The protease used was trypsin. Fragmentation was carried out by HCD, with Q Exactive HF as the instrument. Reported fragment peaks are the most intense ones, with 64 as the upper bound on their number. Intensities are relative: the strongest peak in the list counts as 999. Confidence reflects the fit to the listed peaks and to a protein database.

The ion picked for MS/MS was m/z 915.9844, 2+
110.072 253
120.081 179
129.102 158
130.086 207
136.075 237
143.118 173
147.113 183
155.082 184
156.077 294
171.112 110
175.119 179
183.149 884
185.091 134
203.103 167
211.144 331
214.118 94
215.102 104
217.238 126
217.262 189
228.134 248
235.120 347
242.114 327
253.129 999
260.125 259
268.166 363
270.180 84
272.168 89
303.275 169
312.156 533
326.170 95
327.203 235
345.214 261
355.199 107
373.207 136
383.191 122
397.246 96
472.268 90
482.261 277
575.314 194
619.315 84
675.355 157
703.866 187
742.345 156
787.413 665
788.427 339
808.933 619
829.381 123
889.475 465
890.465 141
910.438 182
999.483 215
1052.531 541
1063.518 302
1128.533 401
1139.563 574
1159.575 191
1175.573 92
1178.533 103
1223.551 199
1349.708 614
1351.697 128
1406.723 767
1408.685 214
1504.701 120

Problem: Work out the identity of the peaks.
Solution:
- 175.12: y(1) +R
- 575.31: y(5)
- 788.43: y(8) +GGV
- 889.48: y(9) +T
- 1052.53: y(10) +Y
- 1139.56: y(11) +S
- 1349.71: y(13) +PL
- 675.36: y(13)^2
- 1406.72: y(14) +G
- 703.87: y(14)^2
- 808.93: y(16)^2 +PI
- 215.10: b(2) +VD
- 312.16: b(3) +P
- 482.26: b(5) +IG
- 214.12: GGV internal
- 268.17: PIG internal
- 326.17: DPI internal
- 355.20: GPLS internal
- 383.19: DPIG internal
- 136.08: imm Y

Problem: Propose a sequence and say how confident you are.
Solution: VDPIGPLSYTGGVSELAR
Confidence: secure

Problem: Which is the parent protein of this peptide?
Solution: DmX-like protein 2 (DMXL2, Q8TDJ6), residues 730 to 747.

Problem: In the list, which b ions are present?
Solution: b2, b3 and b5.

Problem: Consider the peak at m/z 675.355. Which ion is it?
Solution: The ion y(13)^2 accounts for m/z 675.355: the last 13 residues (PLSYTGGVSELAR), charge 2+.